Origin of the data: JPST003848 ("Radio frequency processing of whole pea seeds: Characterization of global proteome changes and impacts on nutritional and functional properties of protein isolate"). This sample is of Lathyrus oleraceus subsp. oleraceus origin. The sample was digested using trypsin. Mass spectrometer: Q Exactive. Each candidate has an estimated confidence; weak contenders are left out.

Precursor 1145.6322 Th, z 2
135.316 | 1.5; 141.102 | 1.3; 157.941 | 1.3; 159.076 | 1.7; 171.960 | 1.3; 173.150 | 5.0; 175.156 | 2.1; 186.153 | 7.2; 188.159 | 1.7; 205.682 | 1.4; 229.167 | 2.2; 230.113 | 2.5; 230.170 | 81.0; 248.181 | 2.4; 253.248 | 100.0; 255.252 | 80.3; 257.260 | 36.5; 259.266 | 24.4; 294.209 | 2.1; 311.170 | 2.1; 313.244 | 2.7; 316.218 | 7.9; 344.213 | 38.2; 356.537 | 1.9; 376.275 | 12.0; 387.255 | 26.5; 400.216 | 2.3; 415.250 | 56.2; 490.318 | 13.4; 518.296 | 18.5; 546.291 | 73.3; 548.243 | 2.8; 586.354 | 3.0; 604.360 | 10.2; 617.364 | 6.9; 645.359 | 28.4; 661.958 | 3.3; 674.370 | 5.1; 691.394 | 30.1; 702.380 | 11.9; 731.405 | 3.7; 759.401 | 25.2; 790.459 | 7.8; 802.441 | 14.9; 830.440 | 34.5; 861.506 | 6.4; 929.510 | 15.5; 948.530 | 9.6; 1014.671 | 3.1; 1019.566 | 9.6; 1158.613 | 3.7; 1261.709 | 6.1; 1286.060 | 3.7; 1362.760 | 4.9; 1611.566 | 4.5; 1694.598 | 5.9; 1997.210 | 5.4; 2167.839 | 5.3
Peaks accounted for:
376.275 y1
490.318 y2
604.360 y3
691.394 y4
790.459 y5
861.506 y6
948.530 y7
1019.566 y8
344.213 b1
415.250 b2
546.291 b3
645.359 b4
702.380 b5
759.401 b6
830.440 b7
929.510 b8
1158.613 b11
586.354 y3-H2O
674.370 y4-NH3
316.218 a1
387.255 a2
518.296 a3
617.364 a4
731.405 a6
802.441 a7
159.076 int. TG
230.113 int. TGA
230.170 intact tag
Possible peptides:
1. [+229.1629]-NAMVGGAVTGALASAVSNNK[+229.1629], confident, 99%
Modifications: a TMT 6/10/11-plex tag on the N-terminus and a TMT 6/10/11-plex tag on K20
Molecular formula: C91[13C]8H170N26[15N]2O31S
Precursor error: -0.8 ppm
Explained intensity: 63%
Bonds covered: 17 of 19
Protein match: Outer envelope pore protein 16 (KIW84_057846, A0A9D4X498)
Position in protein: 102-121
Species: Pisum sativum
Measured neutral mass: 2289.250 Da